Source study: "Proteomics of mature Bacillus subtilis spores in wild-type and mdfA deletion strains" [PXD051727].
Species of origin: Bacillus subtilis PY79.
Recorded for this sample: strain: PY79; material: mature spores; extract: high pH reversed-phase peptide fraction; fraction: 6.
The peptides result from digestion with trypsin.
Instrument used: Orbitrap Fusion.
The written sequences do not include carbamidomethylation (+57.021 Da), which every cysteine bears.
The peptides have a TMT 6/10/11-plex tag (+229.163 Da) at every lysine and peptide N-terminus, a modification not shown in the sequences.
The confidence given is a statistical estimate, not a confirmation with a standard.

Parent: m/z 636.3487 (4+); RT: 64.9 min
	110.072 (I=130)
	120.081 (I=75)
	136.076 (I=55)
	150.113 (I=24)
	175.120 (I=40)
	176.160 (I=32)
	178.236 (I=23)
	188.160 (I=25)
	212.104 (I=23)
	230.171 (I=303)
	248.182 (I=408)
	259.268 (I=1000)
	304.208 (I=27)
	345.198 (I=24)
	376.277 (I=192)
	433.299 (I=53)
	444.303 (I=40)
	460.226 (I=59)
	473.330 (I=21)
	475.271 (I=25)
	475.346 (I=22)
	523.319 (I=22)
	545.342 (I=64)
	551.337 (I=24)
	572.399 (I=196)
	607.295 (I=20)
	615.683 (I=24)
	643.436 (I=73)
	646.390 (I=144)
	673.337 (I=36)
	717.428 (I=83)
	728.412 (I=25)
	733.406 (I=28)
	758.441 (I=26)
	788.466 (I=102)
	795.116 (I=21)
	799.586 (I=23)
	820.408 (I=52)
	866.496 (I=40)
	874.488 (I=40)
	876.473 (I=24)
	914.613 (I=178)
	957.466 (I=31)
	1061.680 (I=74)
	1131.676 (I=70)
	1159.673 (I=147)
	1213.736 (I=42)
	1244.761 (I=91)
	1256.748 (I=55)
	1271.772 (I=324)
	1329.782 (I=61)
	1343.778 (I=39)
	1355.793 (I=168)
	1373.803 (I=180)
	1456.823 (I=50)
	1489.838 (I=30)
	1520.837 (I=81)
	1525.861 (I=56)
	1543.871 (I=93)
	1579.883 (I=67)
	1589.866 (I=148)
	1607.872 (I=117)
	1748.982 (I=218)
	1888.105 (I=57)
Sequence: TIYADRPIITM[+15.9949]SM[+15.9949]AATGLISR
How sure: 90%
Close rivals: n/a
Mods: oxidation on M11 and oxidation on M13
Chemical formula: C107[13C]4H189N28[15N]O34S2
Theoretical neutral mass: 2541.3498 Da
Mass error: +6.3 ppm
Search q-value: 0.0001
Measured neutral mass: 2541.366 Da
Fragment ions:
136.076,Y immonium
175.120,y1
230.171,tag ion
444.303,b2
475.271,b6++
545.342,y5
646.390,y6
717.428,y7
788.466,y8
1131.676,a8
1159.673,b8
1355.793,b10-H2O
1373.803,b10
1520.837,b11
1543.871,b12-CH4SO
1579.883,a12
1589.866,b12-H2O
1607.872,b12